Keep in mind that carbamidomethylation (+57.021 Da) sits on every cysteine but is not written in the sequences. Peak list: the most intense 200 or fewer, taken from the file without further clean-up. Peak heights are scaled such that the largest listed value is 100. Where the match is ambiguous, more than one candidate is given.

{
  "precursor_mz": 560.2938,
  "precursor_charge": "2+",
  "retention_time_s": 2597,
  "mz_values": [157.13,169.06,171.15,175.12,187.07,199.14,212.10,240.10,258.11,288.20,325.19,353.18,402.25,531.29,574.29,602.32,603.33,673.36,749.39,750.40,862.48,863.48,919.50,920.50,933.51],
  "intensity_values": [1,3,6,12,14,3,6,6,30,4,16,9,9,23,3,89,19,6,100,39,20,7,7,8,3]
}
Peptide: EGALFAENIR
P(correct): 99%
Mods: none; Formula: C49H78N14O16; Precursor error: +0.9 ppm; Matched intensity: 87%; Bonds covered: 8 of 9; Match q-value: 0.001; Precursor neutral mass: 1118.573 Da; Order not fixed by the main ion series: E1-G2
Fragment ions: [(169.06, "b2-H2O"), (175.12, "y1"), (187.07, "b2"), (240.10, "b3-H2O"), (258.11, "b3"), (288.20, "y2"), (353.18, "b4-H2O"), (402.25, "y3"), (531.29, "y4"), (602.32, "y5"), (603.33, "y5 M+1"), (749.39, "y6"), (750.40, "y6 M+1"), (862.48, "y7"), (863.48, "y7 M+1"), (933.51, "y8")]

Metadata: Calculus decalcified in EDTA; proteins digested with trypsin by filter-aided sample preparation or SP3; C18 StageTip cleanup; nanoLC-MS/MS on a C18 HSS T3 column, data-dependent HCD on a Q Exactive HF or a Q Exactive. Sample details: organism: Homo sapiens; material: dental calculus (ancient). The proteins underwent trypsin digestion. Recorded on Q Exactive HF.